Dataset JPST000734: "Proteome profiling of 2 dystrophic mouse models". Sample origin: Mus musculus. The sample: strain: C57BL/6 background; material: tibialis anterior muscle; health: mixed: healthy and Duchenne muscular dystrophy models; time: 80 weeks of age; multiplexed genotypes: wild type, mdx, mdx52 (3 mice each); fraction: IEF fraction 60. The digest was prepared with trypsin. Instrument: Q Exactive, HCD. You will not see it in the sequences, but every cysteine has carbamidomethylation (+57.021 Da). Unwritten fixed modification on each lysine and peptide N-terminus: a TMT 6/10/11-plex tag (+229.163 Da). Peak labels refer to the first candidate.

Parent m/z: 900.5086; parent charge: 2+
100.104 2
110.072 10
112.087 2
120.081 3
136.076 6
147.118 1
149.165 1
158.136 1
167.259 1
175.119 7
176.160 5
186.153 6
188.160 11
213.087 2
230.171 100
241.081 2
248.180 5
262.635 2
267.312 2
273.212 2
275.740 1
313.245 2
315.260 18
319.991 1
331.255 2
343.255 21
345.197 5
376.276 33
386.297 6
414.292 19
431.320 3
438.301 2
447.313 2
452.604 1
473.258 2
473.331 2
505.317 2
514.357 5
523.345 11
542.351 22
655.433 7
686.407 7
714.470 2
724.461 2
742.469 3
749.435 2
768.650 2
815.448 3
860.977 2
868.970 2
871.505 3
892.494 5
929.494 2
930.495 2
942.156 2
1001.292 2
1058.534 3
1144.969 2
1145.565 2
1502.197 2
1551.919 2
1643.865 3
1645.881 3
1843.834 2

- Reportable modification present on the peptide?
  No, none.

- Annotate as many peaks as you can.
  m/z 376.276: y1
m/z 523.345: y2
m/z 686.407: y3
m/z 815.448: y4
m/z 929.494: y5
m/z 1058.534: y6
m/z 1145.565: y7
m/z 343.255: b1
m/z 414.292: b2
m/z 542.351: b3
m/z 655.433: b4
m/z 742.469: b5
m/z 871.505: b6
m/z 724.461: b5-H2O
m/z 315.260: a1
m/z 386.297: a2
m/z 514.357: a3
m/z 714.470: a5
m/z 120.081: imm F
m/z 136.076: imm Y
m/z 230.171: intact tag
m/z 930.495: y5 13C

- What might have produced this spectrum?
  LAQLSENEYFK
Certainty: 0.90

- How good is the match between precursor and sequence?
  Since the calculated m/z is 900.5008, the error works out to +8.6 ppm.

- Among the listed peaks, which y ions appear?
  y1, y2, y3, y4, y5, y6 and y7.

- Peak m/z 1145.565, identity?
  The ion y7 accounts for m/z 1145.565: the last 7 residues (SENEYFK), charge 1+.

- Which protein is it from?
  E3 ubiquitin-protein ligase CBL-B (Cblb, Q3TTA7), residues 98 to 108.